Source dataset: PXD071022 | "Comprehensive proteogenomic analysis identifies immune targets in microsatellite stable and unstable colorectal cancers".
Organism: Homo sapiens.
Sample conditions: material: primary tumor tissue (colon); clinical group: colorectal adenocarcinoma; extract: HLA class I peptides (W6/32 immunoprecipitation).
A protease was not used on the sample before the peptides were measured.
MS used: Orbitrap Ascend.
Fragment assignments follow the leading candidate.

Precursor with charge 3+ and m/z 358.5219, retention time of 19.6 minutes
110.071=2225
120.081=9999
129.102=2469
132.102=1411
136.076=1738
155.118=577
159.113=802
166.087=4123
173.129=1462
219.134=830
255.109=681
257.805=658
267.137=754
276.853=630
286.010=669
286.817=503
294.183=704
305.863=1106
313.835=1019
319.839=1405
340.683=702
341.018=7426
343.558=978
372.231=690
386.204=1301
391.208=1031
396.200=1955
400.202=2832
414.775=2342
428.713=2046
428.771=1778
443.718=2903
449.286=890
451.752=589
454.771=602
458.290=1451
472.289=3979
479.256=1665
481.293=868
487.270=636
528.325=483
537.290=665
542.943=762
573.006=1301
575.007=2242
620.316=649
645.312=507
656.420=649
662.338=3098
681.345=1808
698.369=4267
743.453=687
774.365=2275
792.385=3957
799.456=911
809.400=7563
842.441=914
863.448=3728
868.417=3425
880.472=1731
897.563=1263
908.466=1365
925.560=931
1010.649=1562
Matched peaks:
- 110.071: Imm-H
- 120.081: Imm-F
- 166.087: y1
- 396.200: b7-H2O++
- 537.290: b4
- 681.345: b6
- 809.400: b7
- 880.472: a8
- 908.466: b8
Putative peptide: RKDHSGQVF
Confidence in the match: 0.95
Molecular formula: C46H72N16O14
Mass error: +2.3 ppm
Share of listed intensity explained: 27%
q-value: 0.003
Protein match: Thrombospondin-1 (THBS1, P07996)
Position in protein: 109-117
Organism: Homo sapiens
Neutral mass: 1072.544 Da
Order not shown by the fragments: R1-H4, S5-G6